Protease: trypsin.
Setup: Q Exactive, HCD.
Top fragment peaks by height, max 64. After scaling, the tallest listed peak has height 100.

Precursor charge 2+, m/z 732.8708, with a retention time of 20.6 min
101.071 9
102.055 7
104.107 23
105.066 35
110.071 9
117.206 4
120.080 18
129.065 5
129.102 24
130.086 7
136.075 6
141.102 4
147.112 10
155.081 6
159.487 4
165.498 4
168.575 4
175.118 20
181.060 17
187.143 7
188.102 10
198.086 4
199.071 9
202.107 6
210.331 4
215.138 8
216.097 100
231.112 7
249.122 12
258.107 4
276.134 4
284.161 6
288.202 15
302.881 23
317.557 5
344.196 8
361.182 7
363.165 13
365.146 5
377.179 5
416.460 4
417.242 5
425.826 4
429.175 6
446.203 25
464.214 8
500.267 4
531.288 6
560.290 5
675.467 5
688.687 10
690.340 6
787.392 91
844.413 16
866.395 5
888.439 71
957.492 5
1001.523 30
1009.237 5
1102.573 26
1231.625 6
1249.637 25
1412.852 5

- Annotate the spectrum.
  175.12: y1
288.20: y2
417.24: y3
690.34: y6
787.39: y7
888.44: y8
1001.52: y9
1102.57: y10
1249.64: y11
216.10: b2
363.17: b3
464.21: b4
1231.63: y11-H2O
198.09: b2-H2O
199.07: b2-NH3
446.20: b4-H2O
188.10: a2
155.08: int. PG
187.14: int. TI-CO
215.14: int. TI
231.11: int. FT-H2O
249.12: int. FT
276.13: int. QF
377.18: int. QFT
101.07: immonium Q
102.06: immonium E
120.08: immonium F

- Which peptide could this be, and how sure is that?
  - SQFTITPGSEQ[Deamidated]IR [near certain]